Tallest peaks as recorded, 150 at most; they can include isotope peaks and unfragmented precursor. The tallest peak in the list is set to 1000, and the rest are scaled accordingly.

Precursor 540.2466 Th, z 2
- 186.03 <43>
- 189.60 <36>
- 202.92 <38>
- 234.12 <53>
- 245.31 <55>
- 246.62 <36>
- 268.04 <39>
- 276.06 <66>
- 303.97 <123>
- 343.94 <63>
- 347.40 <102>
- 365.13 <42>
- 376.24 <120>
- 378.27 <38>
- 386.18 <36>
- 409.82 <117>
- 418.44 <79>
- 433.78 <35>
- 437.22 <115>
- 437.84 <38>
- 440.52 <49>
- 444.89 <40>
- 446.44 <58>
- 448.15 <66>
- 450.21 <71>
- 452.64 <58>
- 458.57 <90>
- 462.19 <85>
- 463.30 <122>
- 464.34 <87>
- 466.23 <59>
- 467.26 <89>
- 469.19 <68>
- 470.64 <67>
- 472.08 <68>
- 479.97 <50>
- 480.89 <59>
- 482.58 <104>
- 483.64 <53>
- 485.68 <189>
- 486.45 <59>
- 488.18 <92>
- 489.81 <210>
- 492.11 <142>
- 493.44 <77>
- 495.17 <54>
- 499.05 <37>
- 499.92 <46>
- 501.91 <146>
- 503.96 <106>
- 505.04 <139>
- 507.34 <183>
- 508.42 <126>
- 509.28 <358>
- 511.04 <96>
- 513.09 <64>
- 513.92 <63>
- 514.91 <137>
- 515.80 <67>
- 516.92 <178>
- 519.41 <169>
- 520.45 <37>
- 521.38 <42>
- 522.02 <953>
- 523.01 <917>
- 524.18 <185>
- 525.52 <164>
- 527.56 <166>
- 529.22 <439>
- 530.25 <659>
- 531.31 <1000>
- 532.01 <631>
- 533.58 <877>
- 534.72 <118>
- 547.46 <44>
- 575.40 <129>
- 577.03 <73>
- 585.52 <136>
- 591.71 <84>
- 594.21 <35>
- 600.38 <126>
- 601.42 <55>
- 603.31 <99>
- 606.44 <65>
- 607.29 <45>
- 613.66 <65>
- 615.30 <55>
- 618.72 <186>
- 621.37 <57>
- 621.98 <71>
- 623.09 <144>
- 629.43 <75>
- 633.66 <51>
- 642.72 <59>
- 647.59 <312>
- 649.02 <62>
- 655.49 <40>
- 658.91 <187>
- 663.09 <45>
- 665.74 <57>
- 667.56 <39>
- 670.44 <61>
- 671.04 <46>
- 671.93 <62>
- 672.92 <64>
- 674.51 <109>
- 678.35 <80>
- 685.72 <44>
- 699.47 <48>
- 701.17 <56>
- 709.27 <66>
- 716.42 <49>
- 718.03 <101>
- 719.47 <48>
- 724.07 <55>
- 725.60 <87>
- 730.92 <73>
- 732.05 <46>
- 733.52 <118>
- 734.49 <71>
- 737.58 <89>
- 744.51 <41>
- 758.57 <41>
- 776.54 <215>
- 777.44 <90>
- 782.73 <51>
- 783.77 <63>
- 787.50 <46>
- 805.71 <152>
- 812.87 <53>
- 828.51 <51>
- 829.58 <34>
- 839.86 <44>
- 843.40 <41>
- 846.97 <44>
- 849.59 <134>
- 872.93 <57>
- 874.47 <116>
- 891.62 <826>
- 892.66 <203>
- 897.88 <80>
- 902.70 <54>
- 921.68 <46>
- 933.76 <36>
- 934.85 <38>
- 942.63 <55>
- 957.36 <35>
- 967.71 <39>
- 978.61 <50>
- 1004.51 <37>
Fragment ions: 347.40 (y3 +ISK) | 533.58 (y5 +AD) | 647.59 (y6 +N) | 776.54 (y7 +E) | 891.62 (y8 +D) | 978.61 (y9 +S) | 547.46 (b5) | 733.52 (b7 +AD) | 758.57 (y7-H2O) | 600.38 (b6-H2O) | 716.42 (b7-NH3) | 828.51 (b8-H2O) | 519.41 (a5) | 531.31 (precursor-H2O^2) | 534.72 (y5+i) | 734.49 (b7+i) | 777.44 (y7+i) | 892.66 (y8+i)
Best candidate: TSDENADISK - 99%
Monoisotopic mass: 1078.4778 Da | Precursor error: +0.7 ppm | Share of listed intensity explained: 25% | Bond coverage: 6 of 9 | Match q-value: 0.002 | Source protein: LamG-like jellyroll fold domain-containing protein (SELMODRAFT_443264, D8RZZ1) | Species: Selaginella moellendorffii | Neutral mass: 1078.479 Da | Peptide ends: one end was not made by the enzyme | Order not shown by the fragments: A6-D7, I8-K10

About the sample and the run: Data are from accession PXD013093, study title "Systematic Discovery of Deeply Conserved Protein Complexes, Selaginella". Species sampled: Selaginella moellendorffii. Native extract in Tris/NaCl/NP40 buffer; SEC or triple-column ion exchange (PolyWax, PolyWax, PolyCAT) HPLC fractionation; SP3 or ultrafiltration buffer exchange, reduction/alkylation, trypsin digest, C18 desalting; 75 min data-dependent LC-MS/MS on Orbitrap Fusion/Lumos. The sample: run type: fraction series; material: green tissue; extract: native protein extract, size exclusion chromatography; fraction: SEC fraction 26. The enzyme used for digestion was trypsin. Tandem mass spectra were obtained on Orbitrap Fusion Lumos. Expect fragment mass errors of up to 0.5 m/z.